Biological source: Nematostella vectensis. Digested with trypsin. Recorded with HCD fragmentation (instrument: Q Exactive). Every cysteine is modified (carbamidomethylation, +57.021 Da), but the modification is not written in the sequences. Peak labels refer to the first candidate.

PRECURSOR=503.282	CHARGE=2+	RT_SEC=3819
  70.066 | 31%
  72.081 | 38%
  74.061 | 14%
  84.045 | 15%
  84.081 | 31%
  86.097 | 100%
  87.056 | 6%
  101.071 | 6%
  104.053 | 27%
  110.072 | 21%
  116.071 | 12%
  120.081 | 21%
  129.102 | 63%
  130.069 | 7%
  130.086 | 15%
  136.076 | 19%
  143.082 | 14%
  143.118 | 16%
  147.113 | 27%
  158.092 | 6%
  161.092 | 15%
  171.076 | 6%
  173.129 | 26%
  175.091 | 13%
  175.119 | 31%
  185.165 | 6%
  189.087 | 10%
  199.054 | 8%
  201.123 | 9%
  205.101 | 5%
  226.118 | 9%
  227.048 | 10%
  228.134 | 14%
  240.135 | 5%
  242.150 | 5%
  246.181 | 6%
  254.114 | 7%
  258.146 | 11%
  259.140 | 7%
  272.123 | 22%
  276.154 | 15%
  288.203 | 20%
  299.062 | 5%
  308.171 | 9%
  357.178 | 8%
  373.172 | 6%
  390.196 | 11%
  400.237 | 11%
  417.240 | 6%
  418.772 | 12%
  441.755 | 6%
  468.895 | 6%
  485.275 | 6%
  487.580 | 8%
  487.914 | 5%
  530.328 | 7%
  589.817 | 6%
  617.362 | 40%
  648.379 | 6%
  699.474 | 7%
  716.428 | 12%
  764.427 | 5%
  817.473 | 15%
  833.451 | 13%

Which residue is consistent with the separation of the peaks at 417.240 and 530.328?
Spacing 113.088 -> leucine or isoleucine (L/I), residue mass 113.084.

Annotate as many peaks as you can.
175.12 -> y1, 417.24 -> y3, 530.33 -> y4, 617.36 -> y5, 716.43 -> y6, 817.47 -> y7, 189.09 -> b2, 158.09 -> y1-NH3, 400.24 -> y7-H2O²⁺, 171.08 -> b2-H2O, 272.12 -> b3-H2O, 161.09 -> a2, 72.08 -> immonium V, 74.06 -> immonium T, 84.05 -> immonium E-H2O, 86.10 -> immonium L/I

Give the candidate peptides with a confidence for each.
STTVSLLER
How sure: high

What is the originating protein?
ABC-type xenobiotic transporter (NEMVEDRAFT_v1g237874, A7RFK3), residues 914 to 922 (other genes whose proteins hold it: 1).

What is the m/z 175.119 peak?
m/z: 175.119 | Ion: y1 | Description: the last residue (R), charge 1+